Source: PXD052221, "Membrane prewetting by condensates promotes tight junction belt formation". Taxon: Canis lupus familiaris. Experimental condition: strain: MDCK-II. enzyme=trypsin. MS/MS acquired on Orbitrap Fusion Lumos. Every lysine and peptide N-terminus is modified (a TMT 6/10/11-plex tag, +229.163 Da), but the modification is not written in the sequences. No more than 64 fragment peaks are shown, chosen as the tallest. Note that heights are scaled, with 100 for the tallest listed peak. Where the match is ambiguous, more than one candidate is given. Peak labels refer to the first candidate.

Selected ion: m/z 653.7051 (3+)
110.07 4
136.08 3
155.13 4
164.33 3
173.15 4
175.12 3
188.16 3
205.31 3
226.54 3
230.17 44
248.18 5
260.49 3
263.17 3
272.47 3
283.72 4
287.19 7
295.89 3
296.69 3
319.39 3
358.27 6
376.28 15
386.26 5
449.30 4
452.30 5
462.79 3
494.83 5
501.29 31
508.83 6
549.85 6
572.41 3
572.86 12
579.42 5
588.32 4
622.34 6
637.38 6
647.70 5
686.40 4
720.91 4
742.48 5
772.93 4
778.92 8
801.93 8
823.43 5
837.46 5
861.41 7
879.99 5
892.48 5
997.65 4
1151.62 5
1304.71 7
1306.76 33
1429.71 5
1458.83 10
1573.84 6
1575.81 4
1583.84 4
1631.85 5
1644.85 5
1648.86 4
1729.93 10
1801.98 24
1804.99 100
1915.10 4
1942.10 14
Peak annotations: 136.08 = imm. Y, 230.17 = tag ion, 287.19 = b1, 358.27 = a2, 376.28 = y1, 386.26 = b2, 501.29 = b3, 549.85 = y5++, 588.32 = b4, 647.70 = prec-H2O+++, 686.40 = y8++, 720.91 = y9-H2O++, 778.92 = y10-NH3++, 861.41 = b7, 997.65 = y4, 1458.83 = y9, 1573.84 = y10, 1583.84 = b11
Call: GVDSSGETTYKK
Certainty: 99%
Mods: only the fixed ones
Elemental formula: C77[13C]12H146N17[15N]3O28
Error: +0.3 ppm
Explained intensity: 32%
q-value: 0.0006
Source protein: Phosphatidylinositol-4-phosphate 5-kinase type 1 alpha (PIP5K1A, A0A8C0YXC3)
Location: 54-65
Species: Canis lupus
Precursor neutral mass: 1958.093 Da